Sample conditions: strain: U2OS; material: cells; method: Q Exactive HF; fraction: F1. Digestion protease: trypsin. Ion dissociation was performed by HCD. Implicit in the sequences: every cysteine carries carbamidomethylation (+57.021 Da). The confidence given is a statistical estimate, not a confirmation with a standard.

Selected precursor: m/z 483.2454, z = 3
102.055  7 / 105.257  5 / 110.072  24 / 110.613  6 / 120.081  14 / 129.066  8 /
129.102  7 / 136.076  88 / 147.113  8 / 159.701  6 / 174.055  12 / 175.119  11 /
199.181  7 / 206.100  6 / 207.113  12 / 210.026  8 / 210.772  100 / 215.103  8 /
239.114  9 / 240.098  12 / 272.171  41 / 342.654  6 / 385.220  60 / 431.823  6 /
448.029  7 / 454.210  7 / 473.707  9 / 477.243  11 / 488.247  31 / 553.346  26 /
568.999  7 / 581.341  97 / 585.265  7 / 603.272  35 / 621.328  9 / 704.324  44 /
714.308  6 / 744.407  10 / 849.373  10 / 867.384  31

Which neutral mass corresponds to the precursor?
1446.714 Da, i.e. (m/z − 1.00728) × 3.

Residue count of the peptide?
The peptide is 12 residues long.

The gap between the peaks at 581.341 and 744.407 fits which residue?
The spacing of 163.066 matches tyrosine (Y), whose residue mass is 163.063.

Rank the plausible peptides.
REVPVYTDSEPR
How sure: confident, 99%
Alternatives: none

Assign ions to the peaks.
imm E at 102.055, imm Y at 136.076, y1 at 175.119, y2 at 272.171, b3 at 385.220, precursor-H2O³⁺ at 477.243, y4 at 488.247, a5 at 553.346, b5 at 581.341, y5-H2O at 585.265, y5 at 603.272, y6 at 704.324, b6 at 744.407, y7-H2O at 849.373, y7 at 867.384

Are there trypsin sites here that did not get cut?
1 found, after R1.

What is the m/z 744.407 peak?
You are looking at b6 at m/z 744.407, which corresponds to the first 6 residues (REVPVY), charge 1+.

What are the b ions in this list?
b3, b5 and b6.